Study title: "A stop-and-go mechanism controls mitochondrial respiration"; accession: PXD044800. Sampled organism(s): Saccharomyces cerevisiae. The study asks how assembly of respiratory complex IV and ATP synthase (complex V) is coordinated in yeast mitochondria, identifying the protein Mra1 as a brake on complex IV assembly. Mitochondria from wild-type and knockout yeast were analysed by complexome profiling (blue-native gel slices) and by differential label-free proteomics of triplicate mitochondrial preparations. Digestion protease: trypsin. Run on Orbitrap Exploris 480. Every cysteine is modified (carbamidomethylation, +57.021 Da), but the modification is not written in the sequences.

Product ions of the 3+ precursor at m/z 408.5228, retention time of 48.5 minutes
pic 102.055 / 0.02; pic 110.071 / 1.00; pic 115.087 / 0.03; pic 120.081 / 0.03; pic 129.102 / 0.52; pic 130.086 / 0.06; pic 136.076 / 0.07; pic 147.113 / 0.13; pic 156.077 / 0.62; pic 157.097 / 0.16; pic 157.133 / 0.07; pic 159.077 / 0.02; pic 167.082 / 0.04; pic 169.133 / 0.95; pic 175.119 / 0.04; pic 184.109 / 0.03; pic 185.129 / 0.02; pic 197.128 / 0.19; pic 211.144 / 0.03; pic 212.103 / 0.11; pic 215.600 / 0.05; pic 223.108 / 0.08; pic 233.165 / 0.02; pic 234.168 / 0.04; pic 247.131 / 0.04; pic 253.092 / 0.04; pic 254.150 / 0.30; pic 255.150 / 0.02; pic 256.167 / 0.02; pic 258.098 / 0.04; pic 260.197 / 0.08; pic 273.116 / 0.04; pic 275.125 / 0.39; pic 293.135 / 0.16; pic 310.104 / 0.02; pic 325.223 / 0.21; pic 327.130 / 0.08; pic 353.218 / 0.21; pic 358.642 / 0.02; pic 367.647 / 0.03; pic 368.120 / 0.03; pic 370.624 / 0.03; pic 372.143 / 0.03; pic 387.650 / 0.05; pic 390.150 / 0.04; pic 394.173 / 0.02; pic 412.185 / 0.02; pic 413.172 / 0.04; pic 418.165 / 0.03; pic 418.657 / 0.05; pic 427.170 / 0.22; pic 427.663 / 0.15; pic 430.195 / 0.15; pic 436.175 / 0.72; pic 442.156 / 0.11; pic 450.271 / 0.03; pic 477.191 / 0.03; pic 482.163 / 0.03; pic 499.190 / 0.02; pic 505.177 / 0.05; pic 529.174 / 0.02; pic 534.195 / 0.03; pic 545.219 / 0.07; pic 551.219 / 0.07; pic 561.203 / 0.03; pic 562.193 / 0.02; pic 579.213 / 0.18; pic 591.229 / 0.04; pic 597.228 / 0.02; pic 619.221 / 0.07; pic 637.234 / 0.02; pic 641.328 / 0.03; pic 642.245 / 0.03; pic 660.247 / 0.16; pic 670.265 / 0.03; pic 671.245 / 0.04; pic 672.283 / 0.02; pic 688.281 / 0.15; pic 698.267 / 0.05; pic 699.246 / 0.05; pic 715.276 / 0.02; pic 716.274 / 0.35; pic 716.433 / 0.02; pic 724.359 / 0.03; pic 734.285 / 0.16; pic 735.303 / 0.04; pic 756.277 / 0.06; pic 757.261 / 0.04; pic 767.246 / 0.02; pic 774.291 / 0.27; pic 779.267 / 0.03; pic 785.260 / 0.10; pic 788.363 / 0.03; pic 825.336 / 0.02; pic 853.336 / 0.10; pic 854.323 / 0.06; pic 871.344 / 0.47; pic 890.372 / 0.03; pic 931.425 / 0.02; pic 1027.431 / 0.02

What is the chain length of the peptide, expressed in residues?
11 residues.

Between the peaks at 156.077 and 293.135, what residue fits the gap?
The match is histidine (H): gap 137.058, residue mass 137.059.

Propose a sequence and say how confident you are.
PVGVPNDDHHH
Estimated probability: 0.99
Runners-up: -

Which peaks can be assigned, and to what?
[(110.071, "imm(H)"), (129.102, "int. VG-28"), (156.077, "y1"), (157.097, "int. VG"), (169.133, "a2"), (184.109, "int. PN-28"), (197.128, "b2"), (212.103, "int. PN"), (215.600, "y3(2+)"), (253.092, "int. DH"), (254.150, "b3"), (256.167, "int. VGV"), (273.116, "y4(2+)"), (275.125, "y2-18"), (293.135, "y2"), (325.223, "a4"), (327.130, "int. PND"), (353.218, "b4"), (368.120, "int. DDH"), (387.650, "y6(2+)"), (390.150, "int. DHH"), (412.185, "y3-18"), (427.170, "y7-18(2+)"), (427.663, "y7-17(2+)"), (430.195, "y3"), (436.175, "y7(2+)"), (442.156, "int. PNDD"), (450.271, "b5"), (482.163, "int. NDDH"), (505.177, "int. DDHH"), (545.219, "y4"), (579.213, "int. PNDDH"), (660.247, "y5"), (716.274, "int. PNDDHH"), (756.277, "y6-18"), (757.261, "y6-17"), (774.291, "y6"), (853.336, "y7-18"), (854.323, "y7-17"), (871.344, "y7"), (931.425, "b9"), (1027.431, "y9")]

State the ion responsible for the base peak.
At m/z 110.071: imm(H), corresponding to the immonium ion of histidine.

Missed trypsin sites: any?
No missed cleavages.

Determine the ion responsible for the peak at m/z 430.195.
The ion y3 gives the peak at m/z 430.195; it corresponds to the last 3 residues (HHH), charge 1+.